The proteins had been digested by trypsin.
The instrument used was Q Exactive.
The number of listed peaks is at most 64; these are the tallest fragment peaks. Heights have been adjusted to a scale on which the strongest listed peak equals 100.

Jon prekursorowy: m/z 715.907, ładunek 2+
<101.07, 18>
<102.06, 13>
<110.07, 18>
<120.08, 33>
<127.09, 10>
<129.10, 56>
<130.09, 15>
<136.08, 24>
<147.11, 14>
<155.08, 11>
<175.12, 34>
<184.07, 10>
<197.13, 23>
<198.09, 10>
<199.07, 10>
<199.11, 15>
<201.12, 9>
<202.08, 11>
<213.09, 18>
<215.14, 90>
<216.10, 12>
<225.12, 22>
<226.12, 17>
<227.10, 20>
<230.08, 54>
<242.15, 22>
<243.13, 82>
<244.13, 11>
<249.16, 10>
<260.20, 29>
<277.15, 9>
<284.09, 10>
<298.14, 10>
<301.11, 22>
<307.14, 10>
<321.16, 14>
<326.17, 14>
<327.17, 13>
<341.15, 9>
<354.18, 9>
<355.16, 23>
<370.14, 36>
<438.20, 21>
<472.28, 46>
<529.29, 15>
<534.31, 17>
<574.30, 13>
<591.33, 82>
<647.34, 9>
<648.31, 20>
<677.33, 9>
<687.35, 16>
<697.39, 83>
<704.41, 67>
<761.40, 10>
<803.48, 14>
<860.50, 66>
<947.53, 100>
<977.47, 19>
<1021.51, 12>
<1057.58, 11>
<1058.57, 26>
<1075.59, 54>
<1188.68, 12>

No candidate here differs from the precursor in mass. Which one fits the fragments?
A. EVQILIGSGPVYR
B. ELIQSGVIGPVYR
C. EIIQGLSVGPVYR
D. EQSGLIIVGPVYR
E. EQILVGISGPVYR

Answer: B
b and y ions that find a matching peak: 3 for A, 10 for B, 7 for C, 4 for D and 4 for E.

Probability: 99%
Peak assignments: y9 947.53, a2 215.14, b2 243.13, y5 591.33, y6 704.41, y8 860.50, y10 1075.59, y1 175.12, y10-NH3 1058.57, imm Y 136.08, PV internal 197.13, b2-H2O 225.12, IQ internal 242.15, imm Q 101.07, y4 534.31, y10-H2O^2+ 529.29, y2-NH3 321.16, y7 803.48, y5-NH3 574.30, a1 102.06, QS internal 216.10, y11 1188.68, GP internal 155.08, y10-H2O 1057.58, GP-CO internal 127.09, QS-H2O internal 198.09